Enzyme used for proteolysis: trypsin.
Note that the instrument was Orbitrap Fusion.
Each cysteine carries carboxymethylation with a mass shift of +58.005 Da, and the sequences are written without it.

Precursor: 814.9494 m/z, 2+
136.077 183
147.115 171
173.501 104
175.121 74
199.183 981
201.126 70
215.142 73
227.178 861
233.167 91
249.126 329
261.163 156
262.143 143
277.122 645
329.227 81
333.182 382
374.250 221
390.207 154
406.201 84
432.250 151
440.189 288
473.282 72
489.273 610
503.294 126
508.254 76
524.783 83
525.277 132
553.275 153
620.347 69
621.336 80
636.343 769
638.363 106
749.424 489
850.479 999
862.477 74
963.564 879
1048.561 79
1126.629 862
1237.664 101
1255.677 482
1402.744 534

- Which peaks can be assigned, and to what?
  147.115 [y1 +K], 262.143 [y2 +D], 333.182 [y3 +A], 432.250 [y4 +V], 489.273 [y5 +G], 636.343 [y6 +F], 749.424 [y7 +L], 850.479 [y8 +T], 963.564 [y9 +L], 1126.629 [y10 +Y], 1255.677 [y11 +E], 1402.744 [y12 +F], 227.178 [b2 +LL], 374.250 [b3 +F], 503.294 [b4 +E], 473.282 [y9-H2O++], 1237.664 [y11-H2O], 862.477 [b7-H2O], 199.183 [a2], 215.142 [int. LT], 233.167 [int. LF-CO], 249.126 [int. FE-CO], 261.163 [int. LF], 277.122 [int. FE], 390.207 [int. LFE], 406.201 [int. EYL], 440.189 [int. FEY], 553.275 [int. LFEY], 136.077 [imm Y]

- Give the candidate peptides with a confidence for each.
  #1 LLFEYLTLFGVADK	high, 99%

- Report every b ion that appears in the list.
  b2, b3 and b4.

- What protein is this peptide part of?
  Histidine--tRNA ligase, cytoplasmic (HARS1, A0A8D1BH34), residues 304 to 317; the same sequence is also encoded elsewhere (other genes: 11).

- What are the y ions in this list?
  y1, y2, y3, y4, y5, y6, y7, y8, y9, y10, y11 and y12.